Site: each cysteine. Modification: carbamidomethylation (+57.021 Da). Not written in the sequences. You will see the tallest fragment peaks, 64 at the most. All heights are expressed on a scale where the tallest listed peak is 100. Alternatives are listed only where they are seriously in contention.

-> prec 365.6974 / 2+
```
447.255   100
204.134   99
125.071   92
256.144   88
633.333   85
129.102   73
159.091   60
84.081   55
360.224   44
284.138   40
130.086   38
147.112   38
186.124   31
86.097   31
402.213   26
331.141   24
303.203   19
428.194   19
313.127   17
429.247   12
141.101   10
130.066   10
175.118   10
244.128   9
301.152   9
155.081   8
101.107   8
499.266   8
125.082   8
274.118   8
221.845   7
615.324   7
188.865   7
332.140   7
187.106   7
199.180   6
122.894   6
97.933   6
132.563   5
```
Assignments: 147.112 (y1), 204.134 (y2), 303.203 (y3), 360.224 (y4), 447.255 (y5), 633.333 (y6), 284.138 (b2), 428.194 (b4), 129.102 (y1-H2O), 130.086 (y1-NH3), 186.124 (y2-H2O), 187.106 (y2-NH3), 429.247 (y5-H2O), 615.324 (y6-H2O), 256.144 (a2), 244.128 (internal SGV), 274.118 (internal WS), 301.152 (internal SGVG), 313.127 (internal WSG-H2O), 331.141 (internal WSG), 84.081 (K-NH3 immonium), 101.107 (K immonium), 159.091 (W immonium)
Interpretation: PWSGVGK (99%)
Elemental formula: C34H51N9O9
Precursor error: -1.0 ppm
Matched intensity: 78%
From protein: Fumarylacetoacetate hydrolase family protein (Rmet_0020, Q1LSH0)
Protein positions: 65-71
Organism: Cupriavidus metallidurans

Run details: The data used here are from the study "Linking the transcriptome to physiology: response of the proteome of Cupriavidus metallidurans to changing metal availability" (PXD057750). The analysed material came from Cupriavidus metallidurans CH34. The sample: medium: Tris-buffered mineral salt medium with sodium gluconate. The digestion used trypsin. Recorded with HCD fragmentation (instrument: Orbitrap Exploris 480).